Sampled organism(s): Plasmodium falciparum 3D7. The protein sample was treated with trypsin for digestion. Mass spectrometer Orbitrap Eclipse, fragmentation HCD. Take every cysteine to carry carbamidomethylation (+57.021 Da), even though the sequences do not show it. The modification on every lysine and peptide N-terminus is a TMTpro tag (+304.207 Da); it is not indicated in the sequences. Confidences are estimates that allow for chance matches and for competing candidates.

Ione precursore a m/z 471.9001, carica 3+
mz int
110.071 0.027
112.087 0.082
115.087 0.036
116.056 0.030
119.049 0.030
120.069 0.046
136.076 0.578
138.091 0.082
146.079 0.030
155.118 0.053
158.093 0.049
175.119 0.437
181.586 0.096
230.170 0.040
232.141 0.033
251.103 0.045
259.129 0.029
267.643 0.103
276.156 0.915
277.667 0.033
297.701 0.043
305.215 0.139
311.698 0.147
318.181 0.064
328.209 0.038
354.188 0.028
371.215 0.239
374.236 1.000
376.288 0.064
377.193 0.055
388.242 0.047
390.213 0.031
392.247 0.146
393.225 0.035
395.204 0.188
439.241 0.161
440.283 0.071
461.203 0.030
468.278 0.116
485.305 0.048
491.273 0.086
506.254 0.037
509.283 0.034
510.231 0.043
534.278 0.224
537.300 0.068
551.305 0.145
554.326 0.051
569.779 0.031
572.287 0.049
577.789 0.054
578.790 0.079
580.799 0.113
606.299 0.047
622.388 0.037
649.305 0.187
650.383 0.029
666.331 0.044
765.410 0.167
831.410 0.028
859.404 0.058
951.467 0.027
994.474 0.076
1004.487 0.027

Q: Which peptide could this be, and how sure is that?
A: YS[+79.9663]IDYGRR 0.99

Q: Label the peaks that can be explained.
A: 112.087 immonium R-NH3 | 136.076 immonium Y | 158.093 y(1)-NH3 | 175.119 y(1) | 267.643 y(4)-NH3^2+ | 276.156 y(4)^2+ | 305.215 cleaved tag | 371.215 y(3)-NH3 | 377.193 int YGR | 388.242 y(3) | 390.213 y(6)^2+ | 439.241 p-H3PO4^3+ | 440.283 a(1) | 468.278 b(1) | 534.278 y(4)-NH3 | 537.300 b(2)-H3PO4 | 551.305 y(4) | 649.305 y(5)-NH3 | 650.383 b(3)-H3PO4 | 666.331 y(5) | 765.410 b(4)-H3PO4